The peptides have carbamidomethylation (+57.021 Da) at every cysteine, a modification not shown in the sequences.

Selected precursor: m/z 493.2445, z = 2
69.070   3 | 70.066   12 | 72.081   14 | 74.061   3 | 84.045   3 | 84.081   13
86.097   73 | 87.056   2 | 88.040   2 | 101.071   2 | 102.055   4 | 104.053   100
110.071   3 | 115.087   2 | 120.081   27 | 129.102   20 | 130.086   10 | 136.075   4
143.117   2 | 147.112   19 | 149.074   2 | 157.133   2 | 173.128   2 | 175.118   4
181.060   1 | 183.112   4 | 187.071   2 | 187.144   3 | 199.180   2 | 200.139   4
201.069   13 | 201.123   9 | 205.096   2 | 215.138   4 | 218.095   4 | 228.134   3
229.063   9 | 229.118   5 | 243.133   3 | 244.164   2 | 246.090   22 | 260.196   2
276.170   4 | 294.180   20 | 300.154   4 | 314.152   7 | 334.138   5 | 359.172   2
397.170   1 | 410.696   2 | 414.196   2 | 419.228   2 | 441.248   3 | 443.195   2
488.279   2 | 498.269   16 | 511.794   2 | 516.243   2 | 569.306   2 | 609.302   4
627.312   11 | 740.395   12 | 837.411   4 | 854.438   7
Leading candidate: MNLEGFFK [0.99]
Modified residues: none
Molecular formula: C46H68N10O12S
Theoretical neutral mass: 984.4739 Da
Protein match: Si:ch211-210b2.2 (LOC115569421, A0A671TIB5)
Protein's organism: Sparus aurata
Neutral mass: 984.474 Da
Matched peaks: 147.11 [y1]; 294.18 [y2]; 441.25 [y3]; 498.27 [y4]; 627.31 [y5]; 740.40 [y6]; 854.44 [y7]; 246.09 [b2]; 359.17 [b3]; 129.10 [y1-H2O]; 130.09 [y1-NH3]; 276.17 [y2-H2O]; 609.30 [y5-H2O]; 837.41 [y7-NH3]; 229.06 [b2-NH3]; 218.10 [a2]; 187.07 [internal EG]; 200.14 [internal NL-CO]; 205.10 [internal GF]; 215.14 [internal LE-CO]; 228.13 [internal NL]; 243.13 [internal LE]; 300.15 [internal LEG]; 334.14 [internal EGF]; 414.20 [internal NLEG]; 84.05 [Imm-E-H2O]; 84.08 [Imm-K-NH3]; 86.10 [Imm-L/I]; 87.06 [Imm-N]; 102.06 [Imm-E]; 104.05 [Imm-M]; 120.08 [Imm-F]

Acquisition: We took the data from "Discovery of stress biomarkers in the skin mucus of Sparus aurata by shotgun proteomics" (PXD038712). Taxonomy: Sparus aurata. The sample: material: skin mucus; treatment: hypoxia. Digestion of the proteins employed trypsin. MS instrument: Q Exactive.